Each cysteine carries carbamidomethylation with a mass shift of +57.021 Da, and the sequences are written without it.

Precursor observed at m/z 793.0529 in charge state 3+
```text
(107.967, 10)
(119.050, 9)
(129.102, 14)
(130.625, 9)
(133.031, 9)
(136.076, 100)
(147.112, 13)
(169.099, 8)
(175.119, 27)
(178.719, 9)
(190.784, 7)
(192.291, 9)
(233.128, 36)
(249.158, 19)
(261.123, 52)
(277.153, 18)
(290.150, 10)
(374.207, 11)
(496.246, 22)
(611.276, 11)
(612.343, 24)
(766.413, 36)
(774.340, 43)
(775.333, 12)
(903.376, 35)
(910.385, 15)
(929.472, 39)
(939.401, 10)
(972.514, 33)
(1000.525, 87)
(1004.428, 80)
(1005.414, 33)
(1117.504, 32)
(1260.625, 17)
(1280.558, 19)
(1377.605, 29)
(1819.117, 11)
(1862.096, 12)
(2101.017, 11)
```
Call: RVLNEPGYAPYITEYDASYR
Confidence: 0.99
Alternative assignments: n/a
Chemical formula: C108H157N27O34
Theoretical neutral mass: 2376.1386 Da
Error: -0.7 ppm
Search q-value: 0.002
Neutral mass: 2376.137 Da
Peptide ends: one end was not made by the enzyme
Identified fragments: 136.076 [imm. Y], 1000.525 [b9], 1004.428 [y8], 774.340 [y6], 929.472 [b8], 766.413 [b7], 903.376 [y7], 972.514 [a9], 1117.504 [y9], 1377.605 [y11], 175.119 [y1], 612.343 [b5], 496.246 [y4], 1280.558 [y10], 249.158 [internal-YI-CO], 277.153 [internal-YI], 1260.625 [b11], 374.207 [internal-PYI], 611.276 [y5], 939.401 [y16-NH3++]

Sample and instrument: Organisms in this study: Physcomitrium patens and Arabidopsis thaliana. Peptides were produced with trypsin as the protease. Instrument of acquisition: Q Exactive.